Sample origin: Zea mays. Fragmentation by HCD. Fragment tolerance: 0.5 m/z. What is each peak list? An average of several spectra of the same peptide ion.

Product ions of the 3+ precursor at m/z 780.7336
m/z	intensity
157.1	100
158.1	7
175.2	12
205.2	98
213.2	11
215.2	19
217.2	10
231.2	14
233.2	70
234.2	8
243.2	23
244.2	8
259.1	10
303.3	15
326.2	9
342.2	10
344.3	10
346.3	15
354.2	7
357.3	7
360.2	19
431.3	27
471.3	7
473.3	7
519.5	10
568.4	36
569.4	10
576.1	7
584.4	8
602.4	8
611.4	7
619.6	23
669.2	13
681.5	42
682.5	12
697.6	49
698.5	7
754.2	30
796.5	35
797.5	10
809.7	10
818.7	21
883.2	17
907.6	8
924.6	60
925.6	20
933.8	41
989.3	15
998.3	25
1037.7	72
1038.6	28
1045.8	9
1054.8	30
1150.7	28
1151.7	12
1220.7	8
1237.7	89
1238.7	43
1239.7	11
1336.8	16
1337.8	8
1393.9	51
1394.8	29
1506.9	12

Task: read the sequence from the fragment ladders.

The precursor has m/z 780.7336 and charge 3+, which gives a neutral mass of 2339.179 Da.

y series, C-terminal end first, starting from the mass of water plus a proton (19.018):
y1 175.2: +156.2 = R
y2 303.3: +128.1 = K/Q
y3 431.3: +128.0 = K/Q
y4 568.4: +137.1 = H
y5 681.5: +113.1 = L/I
y6 796.5: +115.0 = D
y7 924.6: +128.1 = K/Q
y8 1037.7: +113.1 = L/I
y9 1150.7: +113.0 = L/I
y10 1237.7: +87.0 = S
y11 1336.8: +99.1 = V
y12 1393.9: +57.1 = G
y13 1506.9: +113.0 = L/I
Remaining mass between the last y ion and MH+: 833.3 = an unresolved gap

b ions read from the N-terminal end; the starting point is a proton (1.007):
b2 233.2: +232.2 = a gap (could be C + E, or M + T, in either order)
b3 346.3: +113.1 = L/I

b 346.3 plus y 1506.9 differs from the neutral mass plus two protons by 488.0 = an unresolved gap

Result: [gap 232.2]L[gap 488.0]LGVSLL(K/Q)DLH(K/Q)(K/Q)R, incomplete where a mass is shown. I and L are not distinguished.

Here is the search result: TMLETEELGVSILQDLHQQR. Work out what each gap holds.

The gap of 232.2 is TM, calculated 232.088.
The gap of 488.0 is ETEE, calculated 488.175.
The whole peptide comes to 2339.179 Da, against 2339.179 measured.

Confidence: 0.99
Fragment assignments: y1 at 175.2; y2 at 303.3; y3 at 431.3; y4 at 568.4; y5 at 681.5; y6 at 796.5; y7 at 924.6; y8 at 1037.7; y8++ at 519.5; y9 at 1150.7; y9++ at 576.1; y10 at 1237.7; y10++ at 619.6; y11 at 1336.8; y11++ at 669.2; y12 at 1393.9; y12++ at 697.6; y13 at 1506.9; y13++ at 754.2; y14++ at 818.7; y15++ at 883.2; y16++ at 933.8; y17++ at 998.3; y18++ at 1054.8; b2 at 233.2; b3 at 346.3; y1-H2O at 157.1; y7-NH3 at 907.6; y10-NH3 at 1220.7; y14-H2O++ at 809.7; y17-H2O++ at 989.3; y18-H2O++ at 1045.8; b2-H2O at 215.2; a2 at 205.2; y4 isotope at 569.4; y5 isotope at 682.5; y6 isotope at 797.5; y7 isotope at 925.6; y8 isotope at 1038.6; y9 isotope at 1151.7; y10 isotope at 1238.7; y11 isotope at 1337.8; y12 isotope at 1394.8